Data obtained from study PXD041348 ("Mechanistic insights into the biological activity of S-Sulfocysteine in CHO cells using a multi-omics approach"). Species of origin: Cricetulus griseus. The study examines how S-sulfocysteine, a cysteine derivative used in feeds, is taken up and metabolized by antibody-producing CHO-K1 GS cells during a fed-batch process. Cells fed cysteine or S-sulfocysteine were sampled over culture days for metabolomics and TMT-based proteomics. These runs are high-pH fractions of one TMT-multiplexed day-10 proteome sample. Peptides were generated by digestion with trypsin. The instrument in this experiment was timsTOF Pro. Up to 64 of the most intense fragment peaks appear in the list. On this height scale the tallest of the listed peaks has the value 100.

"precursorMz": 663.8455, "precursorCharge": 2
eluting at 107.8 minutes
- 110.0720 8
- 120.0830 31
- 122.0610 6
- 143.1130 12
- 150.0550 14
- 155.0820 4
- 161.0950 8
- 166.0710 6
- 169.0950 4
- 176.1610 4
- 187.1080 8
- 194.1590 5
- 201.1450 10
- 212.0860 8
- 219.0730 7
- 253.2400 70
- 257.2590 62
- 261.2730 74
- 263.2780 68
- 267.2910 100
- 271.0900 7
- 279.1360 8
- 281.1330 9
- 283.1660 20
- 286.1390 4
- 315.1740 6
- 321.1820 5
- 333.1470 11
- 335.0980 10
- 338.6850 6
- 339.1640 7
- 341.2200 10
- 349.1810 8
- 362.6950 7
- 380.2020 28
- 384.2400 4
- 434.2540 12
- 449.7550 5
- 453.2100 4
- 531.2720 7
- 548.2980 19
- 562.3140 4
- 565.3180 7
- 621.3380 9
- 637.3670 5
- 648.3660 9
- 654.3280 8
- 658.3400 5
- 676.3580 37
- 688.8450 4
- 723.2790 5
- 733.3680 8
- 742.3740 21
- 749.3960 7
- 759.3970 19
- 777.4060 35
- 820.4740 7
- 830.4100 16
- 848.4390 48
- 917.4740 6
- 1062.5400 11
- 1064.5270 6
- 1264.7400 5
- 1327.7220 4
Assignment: (tmtpro)-ENQTAVDVF (secure)
Modified residues: a TMTpro tag on the N-terminus
Elemental formula: C52[13C]7H92N12[15N]2O20
Monoisotopic mass: 1325.6788 Da
Explained intensity: 24%
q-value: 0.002
Termini: one end was not made by the enzyme
Ions assigned:
120.08 → imm F
286.14 → int AVD
434.25 → b1
531.27 → b2-17
548.30 → b2
648.37 → a3
658.34 → b3-18
676.36 → b3
759.40 → b4-18
777.41 → b4
848.44 → b5
1062.54 → b7